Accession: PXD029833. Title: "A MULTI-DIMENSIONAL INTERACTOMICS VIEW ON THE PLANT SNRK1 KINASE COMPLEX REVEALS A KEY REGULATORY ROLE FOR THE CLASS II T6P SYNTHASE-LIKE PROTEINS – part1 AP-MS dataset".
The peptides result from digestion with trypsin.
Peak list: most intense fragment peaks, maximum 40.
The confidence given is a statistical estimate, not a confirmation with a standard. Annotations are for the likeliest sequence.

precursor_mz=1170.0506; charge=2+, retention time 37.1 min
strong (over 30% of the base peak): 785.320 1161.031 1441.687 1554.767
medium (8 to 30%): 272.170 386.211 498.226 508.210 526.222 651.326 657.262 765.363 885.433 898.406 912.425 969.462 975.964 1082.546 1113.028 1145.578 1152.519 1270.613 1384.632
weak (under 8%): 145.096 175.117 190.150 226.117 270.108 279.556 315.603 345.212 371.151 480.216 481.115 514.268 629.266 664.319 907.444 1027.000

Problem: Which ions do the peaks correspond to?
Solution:
ion	m/z
y1 +R	175.12
y2 +P	272.17
y3 +N	386.21
y4 +Q	514.27
y5 +H	651.33
y6 +N	765.36
y7 +F	912.43
y8 +G	969.46
y9 +L	1082.55
y11 +ST	1270.61
y13 +GN	1441.69
y14 +I	1554.77
y16^2+ +MQ	907.44
y17^2+ +H	975.96
b5	526.22
b6 +M	657.26
b7 +Q	785.32
b8 +I	898.41
b12^2+	629.27
b3-18	270.11
b4-18	371.15
b5-18	508.21
a5	498.23
parent-18^2+	1161.03

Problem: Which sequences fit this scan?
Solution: DATTHMQIGNSTLGFNHQNPR [0.99]